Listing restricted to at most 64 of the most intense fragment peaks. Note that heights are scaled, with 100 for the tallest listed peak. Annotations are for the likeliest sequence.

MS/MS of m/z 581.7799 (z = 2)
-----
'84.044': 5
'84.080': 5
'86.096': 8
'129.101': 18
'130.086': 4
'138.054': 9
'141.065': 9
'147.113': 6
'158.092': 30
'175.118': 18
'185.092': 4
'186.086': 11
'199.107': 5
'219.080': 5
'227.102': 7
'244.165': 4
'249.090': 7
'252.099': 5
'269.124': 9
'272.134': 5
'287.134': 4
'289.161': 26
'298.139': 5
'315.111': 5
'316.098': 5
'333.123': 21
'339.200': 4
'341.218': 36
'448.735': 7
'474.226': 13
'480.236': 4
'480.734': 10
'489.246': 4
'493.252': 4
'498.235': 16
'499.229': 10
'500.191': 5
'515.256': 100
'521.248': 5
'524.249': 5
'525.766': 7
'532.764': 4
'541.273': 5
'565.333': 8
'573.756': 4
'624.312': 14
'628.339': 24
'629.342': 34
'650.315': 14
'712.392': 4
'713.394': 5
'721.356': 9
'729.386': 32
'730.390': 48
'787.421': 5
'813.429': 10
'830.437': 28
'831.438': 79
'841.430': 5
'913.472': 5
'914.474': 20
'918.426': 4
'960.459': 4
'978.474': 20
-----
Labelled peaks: 175.12 (y1 +R) | 289.16 (y2 +N) | 515.26 (y4 +PE) | 628.34 (y5 +L) | 729.39 (y6 +T) | 830.44 (y7 +T) | 186.09 (b2 +NA) | 333.12 (b3 +M(+15.99)) | 272.13 (y2-NH3) | 498.24 (y4-NH3) | 913.47 (y8-CH4SO) | 480.24 (y8-H2O++) | 269.12 (b3-CH4SO) | 315.11 (b3-H2O) | 316.10 (b3-NH3) | 158.09 (a2) | 199.11 (PE-CO internal) | 219.08 (AM(+15.99) internal) | 227.10 (PE internal) | 249.09 (M(+15.99)T internal) | 84.04 (imm E-H2O) | 86.10 (imm L/I)
Candidate: NAM(+15.99)TTLPENR (0.99)
Mods: oxidation on M3 | Monoisotopic mass: 1161.5448 Da | Mass error: +0.4 ppm | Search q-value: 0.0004 | Protein's organism: Pisum sativum | Precursor neutral mass: 1161.545 Da | Residues the ladder does not order: N1-A2, P7-E8

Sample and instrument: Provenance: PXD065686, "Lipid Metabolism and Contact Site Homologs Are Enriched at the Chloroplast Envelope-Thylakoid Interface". Sample origin: Lathyrus oleraceus. Experimental condition: material: chloroplast membrane fraction; extract: sucrose gradient membrane fraction, in-gel tryptic digest. The proteins were cleaved with trypsin. Source instrument: Orbitrap Eclipse.